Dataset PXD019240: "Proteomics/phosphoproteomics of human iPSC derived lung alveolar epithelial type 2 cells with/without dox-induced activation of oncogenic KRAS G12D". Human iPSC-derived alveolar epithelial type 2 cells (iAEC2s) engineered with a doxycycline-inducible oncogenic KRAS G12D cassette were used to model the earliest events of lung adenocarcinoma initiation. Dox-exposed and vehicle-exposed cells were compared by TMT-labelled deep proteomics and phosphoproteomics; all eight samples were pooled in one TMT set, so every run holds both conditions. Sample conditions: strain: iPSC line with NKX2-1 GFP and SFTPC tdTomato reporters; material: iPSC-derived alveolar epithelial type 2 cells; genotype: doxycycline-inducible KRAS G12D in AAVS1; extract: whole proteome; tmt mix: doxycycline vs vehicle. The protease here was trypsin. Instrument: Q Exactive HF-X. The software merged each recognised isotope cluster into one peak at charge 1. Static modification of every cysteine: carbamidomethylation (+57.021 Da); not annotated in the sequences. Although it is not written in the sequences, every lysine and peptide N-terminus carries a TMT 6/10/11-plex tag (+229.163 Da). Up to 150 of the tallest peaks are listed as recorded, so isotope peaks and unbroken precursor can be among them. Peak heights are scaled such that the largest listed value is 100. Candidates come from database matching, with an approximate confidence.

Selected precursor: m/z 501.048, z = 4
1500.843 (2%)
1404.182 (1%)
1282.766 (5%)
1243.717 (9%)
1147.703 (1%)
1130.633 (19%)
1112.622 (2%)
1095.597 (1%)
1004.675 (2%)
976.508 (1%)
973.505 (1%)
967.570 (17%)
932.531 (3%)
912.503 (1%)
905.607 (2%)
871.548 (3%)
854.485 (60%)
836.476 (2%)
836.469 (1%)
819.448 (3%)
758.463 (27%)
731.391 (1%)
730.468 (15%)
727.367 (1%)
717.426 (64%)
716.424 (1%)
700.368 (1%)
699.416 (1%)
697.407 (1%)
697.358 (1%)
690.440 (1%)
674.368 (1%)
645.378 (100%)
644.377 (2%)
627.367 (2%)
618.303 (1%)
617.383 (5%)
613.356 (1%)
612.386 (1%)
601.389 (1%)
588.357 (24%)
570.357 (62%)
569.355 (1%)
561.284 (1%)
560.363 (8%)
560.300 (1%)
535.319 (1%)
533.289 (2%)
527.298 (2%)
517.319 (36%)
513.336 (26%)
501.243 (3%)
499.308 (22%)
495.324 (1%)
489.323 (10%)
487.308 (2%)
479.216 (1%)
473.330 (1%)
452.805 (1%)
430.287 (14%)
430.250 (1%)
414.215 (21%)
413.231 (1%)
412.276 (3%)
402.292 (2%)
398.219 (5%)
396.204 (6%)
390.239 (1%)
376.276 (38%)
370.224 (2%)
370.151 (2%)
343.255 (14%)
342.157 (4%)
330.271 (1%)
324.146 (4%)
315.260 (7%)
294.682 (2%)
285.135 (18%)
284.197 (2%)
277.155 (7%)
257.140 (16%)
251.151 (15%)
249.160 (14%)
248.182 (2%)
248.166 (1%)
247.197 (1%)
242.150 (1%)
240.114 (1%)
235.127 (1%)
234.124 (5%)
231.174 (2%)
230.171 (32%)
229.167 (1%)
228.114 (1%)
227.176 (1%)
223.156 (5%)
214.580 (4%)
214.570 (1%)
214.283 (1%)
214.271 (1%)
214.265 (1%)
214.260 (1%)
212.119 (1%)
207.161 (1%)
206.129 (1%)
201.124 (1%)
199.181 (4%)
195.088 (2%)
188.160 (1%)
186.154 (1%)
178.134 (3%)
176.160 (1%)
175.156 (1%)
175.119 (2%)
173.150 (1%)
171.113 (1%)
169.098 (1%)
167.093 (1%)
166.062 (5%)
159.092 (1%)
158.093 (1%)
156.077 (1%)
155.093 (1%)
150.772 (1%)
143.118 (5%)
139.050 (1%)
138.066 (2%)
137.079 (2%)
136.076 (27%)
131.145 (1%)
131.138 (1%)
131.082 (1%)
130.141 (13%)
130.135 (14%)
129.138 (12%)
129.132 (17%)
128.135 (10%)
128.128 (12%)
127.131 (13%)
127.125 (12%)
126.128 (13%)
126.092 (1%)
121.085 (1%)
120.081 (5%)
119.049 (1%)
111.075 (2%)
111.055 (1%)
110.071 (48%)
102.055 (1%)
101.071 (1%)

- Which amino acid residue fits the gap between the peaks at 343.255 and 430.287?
  The residue mass of serine (S) is 87.032, which matches the gap of 87.032.

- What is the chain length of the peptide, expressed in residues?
  The peptide is 14 residues long.

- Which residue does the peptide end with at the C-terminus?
  K = lysine.

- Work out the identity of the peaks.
  376.276 = y_1; 513.336 = y_2; 570.357 = y_3; 717.426 = y_4; 854.485 = y_5; 967.570 = y_6; 1130.633 = y_7; 1243.717 = y_8; 343.255 = b_1; 430.287 = b_2; 517.319 = b_3; 588.357 = b_4; 645.378 = b_5; 758.463 = b_6; 871.548 = b_7; 1147.703 = b_9; 495.324 = y_2-H2O; 699.416 = y_4-H2O; 412.276 = b_2-H2O; 499.308 = b_3-H2O; 627.367 = b_5-H2O; 315.260 = a_1; 402.292 = a_2; 489.323 = a_3; 560.363 = a_4; 617.383 = a_5; 730.468 = a_6; 143.118 = internal GL-CO; 167.093 = internal GH-CO; 171.113 = internal GL; 195.088 = internal GH; 199.181 = internal LI-CO; 223.156 = internal LH-CO; 227.176 = internal LI; 242.150 = internal AGL; 249.160 = internal IY-CO; 251.151 = internal LH; 257.140 = internal HF-CO; 277.155 = internal IY; 284.197 = internal GLI; 285.135 = internal HF; 342.157 = internal HFG; 390.239 = internal LIY; 398.219 = internal LHF; 414.215 = internal YLH; 479.216 = internal HFGH; 527.298 = internal IYLH; 561.284 = internal YLHF; 110.071 = imm. H; 120.081 = imm. F; 136.076 = imm. Y; 230.171 = intact tag; 126.128 = tag reporter; 127.125 = tag reporter; 127.131 = tag reporter; 128.128 = tag reporter; 128.135 = tag reporter; 129.132 = tag reporter; 129.138 = tag reporter; 130.135 = tag reporter; 130.141 = tag reporter; 131.138 = tag reporter; 131.145 = tag reporter; 111.075 = imm. H M+1; 121.085 = imm. F M+1; 137.079 = imm. Y M+1; 231.174 = intact tag M+1

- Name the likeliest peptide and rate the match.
  LSSAGLIYLHFGHK 0.99

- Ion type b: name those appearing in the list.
  b1, b2, b3, b4, b5, b6, b7 and b9.

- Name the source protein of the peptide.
  MYG1 exonuclease (MYG1, Q9HB07), residues 129 to 142.

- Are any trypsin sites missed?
  None were missed.

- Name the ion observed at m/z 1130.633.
  m/z: 1130.633 | Ion: y_7 | Description: the last 7 residues (YLHFGHK), charge 1+